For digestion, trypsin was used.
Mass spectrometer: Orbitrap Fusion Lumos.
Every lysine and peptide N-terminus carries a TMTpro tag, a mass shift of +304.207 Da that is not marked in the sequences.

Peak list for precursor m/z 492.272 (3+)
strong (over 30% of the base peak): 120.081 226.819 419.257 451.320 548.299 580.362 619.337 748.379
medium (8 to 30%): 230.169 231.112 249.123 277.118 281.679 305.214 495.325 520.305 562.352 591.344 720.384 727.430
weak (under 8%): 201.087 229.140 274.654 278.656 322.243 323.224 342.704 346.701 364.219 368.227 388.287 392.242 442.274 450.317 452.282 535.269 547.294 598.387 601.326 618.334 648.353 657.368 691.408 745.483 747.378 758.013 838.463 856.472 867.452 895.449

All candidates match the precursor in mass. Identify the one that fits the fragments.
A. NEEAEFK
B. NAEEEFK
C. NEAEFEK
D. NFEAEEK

C

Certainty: firm
What each peak is: {"120.08": "Imm-F", "201.09": "internal-EA", "249.12": "internal-EF-CO", "277.12": "internal-EF", "281.68": "y2-H2O++", "305.21": "cleaved tag", "364.22": "y3++", "419.26": "b1+", "451.32": "y1+", "520.31": "a2+", "548.30": "b2+", "562.35": "y2-H2O+", "580.36": "y2+", "591.34": "a3+", "601.33": "b3-H2O+", "619.34": "b3+", "720.38": "a4+", "727.43": "y3+", "748.38": "b4+", "838.46": "y4-H2O+", "856.47": "y4+", "867.45": "a5+", "895.45": "b5+"}